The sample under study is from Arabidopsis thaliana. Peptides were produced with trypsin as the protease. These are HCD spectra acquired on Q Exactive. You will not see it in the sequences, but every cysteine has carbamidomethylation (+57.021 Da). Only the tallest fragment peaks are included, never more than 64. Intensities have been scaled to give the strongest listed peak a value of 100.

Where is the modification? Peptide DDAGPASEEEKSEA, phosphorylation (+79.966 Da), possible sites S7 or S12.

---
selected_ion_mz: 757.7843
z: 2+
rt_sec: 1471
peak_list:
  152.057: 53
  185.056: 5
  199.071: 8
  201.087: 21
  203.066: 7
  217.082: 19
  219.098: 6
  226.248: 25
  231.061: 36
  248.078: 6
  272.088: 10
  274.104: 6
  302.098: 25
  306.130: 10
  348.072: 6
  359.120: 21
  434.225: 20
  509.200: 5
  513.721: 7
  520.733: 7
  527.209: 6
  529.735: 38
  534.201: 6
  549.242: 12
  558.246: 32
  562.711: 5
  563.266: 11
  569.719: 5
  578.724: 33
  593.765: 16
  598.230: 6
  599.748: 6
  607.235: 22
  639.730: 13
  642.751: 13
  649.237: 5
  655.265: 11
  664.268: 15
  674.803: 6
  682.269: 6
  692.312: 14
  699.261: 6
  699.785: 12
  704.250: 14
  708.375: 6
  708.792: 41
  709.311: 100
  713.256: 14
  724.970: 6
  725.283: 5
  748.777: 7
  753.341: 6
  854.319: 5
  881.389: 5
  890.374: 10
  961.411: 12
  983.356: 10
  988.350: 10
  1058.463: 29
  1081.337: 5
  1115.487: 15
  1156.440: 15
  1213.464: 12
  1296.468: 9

y4 at 434.225, y5 at 563.266 and y6 at 692.312 will fit S7 but will not fit S12. Site: S7. Peptide: DDAGPAS[Phospho]EEEKSEA.

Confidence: 99%
Labelled peaks:
internal-SE-H2O: 199.07
y2-H2O: 201.09
a2: 203.07
internal-SE: 217.08
y2: 219.10
b2: 231.06
a3: 274.10
b3: 302.10
y3: 306.13
b4: 359.12
y4: 434.23
b6-H2O: 509.20
b6: 527.21
y10-H3PO4++: 529.74
y11-H3PO4++: 558.25
y5: 563.27
y10-H2O++: 569.72
y10++: 578.72
y12-H3PO4++: 593.77
y11-H2O++: 598.23
b12-H3PO4++: 599.75
y11++: 607.24
b12-H2O++: 639.73
y12++: 642.75
b13-H3PO4++: 664.27
y6: 692.31
b13-H2O++: 704.25
parent-H3PO4++: 708.79
b13++: 713.26
parent-H2O++: 748.78
b9-H3PO4: 854.32
y8-H3PO4: 890.37
y9-H3PO4: 961.41
b10-H3PO4: 983.36
y8: 988.35
y10-H3PO4: 1058.46
b10: 1081.34
y11-H3PO4: 1115.49
y10: 1156.44
y11: 1213.46
b12: 1296.47